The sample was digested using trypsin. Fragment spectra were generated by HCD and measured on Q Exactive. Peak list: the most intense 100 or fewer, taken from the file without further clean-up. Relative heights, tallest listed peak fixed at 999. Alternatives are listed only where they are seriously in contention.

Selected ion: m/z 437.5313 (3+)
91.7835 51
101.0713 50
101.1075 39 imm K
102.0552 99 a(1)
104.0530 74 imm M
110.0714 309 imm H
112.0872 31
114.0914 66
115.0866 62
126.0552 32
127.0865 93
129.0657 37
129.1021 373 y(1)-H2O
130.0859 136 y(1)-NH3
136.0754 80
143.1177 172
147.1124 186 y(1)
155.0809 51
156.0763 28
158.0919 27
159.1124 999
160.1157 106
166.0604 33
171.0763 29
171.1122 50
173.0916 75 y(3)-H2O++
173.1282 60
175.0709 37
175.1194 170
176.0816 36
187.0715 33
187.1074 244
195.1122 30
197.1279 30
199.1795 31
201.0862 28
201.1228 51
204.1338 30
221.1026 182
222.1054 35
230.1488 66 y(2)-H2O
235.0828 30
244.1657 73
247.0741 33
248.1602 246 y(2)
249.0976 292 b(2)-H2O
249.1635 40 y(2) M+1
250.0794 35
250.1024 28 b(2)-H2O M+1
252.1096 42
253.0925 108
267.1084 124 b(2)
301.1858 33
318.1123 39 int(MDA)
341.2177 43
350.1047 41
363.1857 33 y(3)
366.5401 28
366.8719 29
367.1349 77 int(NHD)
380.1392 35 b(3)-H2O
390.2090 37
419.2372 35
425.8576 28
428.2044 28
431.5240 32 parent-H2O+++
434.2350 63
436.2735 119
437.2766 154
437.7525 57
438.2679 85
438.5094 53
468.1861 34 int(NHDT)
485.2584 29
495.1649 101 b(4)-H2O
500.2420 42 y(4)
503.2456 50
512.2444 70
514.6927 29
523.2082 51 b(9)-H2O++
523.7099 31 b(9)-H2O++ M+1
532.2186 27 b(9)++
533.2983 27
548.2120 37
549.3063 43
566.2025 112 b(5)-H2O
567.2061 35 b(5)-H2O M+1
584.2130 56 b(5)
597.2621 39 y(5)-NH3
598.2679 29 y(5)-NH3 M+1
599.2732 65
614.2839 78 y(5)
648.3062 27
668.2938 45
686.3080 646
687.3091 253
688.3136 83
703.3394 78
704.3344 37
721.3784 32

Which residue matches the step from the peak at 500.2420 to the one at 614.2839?
Here the gap is 114.0419, a match for asparagine (N) with its residue mass of 114.0429.

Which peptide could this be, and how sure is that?
EHMDAINHDTK, probability 0.99

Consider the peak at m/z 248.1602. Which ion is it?
Peak m/z 248.1602 -> y(2): the last 2 residues (TK), charge 1+.

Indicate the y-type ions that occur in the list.
y1, y2, y3, y4 and y5.

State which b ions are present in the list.
b2, b5 and b9.